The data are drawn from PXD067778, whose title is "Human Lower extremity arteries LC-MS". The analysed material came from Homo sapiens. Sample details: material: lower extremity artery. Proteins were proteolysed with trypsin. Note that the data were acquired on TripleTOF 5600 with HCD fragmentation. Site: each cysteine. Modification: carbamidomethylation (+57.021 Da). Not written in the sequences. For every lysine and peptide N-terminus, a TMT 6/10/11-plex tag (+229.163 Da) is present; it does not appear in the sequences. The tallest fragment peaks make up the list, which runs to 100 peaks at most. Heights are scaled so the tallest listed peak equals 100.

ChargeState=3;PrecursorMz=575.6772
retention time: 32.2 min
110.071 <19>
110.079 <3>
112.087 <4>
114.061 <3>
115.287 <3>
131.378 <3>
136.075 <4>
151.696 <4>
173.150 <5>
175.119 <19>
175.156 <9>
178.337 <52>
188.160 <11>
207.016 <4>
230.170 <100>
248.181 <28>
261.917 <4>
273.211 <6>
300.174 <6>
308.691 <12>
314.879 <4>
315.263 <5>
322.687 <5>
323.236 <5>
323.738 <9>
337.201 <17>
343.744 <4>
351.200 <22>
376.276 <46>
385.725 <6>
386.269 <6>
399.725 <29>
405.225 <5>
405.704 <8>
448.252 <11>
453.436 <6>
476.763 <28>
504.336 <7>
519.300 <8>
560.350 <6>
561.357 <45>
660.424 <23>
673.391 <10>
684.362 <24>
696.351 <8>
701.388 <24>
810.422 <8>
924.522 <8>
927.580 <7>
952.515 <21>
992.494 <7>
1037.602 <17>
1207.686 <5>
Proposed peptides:
1. RGNSGPPGIVGQK [high]
Chemical formula: C69[13C]8H131N21[15N]2O21
Calculated mass: 1724.0099 Da
Matched intensity: 57%
Peak identities: 112.087 (immonium R-NH3) | 230.170 (intact tag) | 322.687 (b4++) | 351.200 (b5++) | 376.276 (y1) | 386.269 (b1) | 399.725 (b6++) | 448.252 (b7++) | 476.763 (b8++) | 504.336 (y2) | 561.357 (y3) | 660.424 (y4) | 673.391 (a5) | 684.362 (b5-NH3) | 701.388 (b5) | 924.522 (a8) | 927.580 (y7) | 952.515 (b8)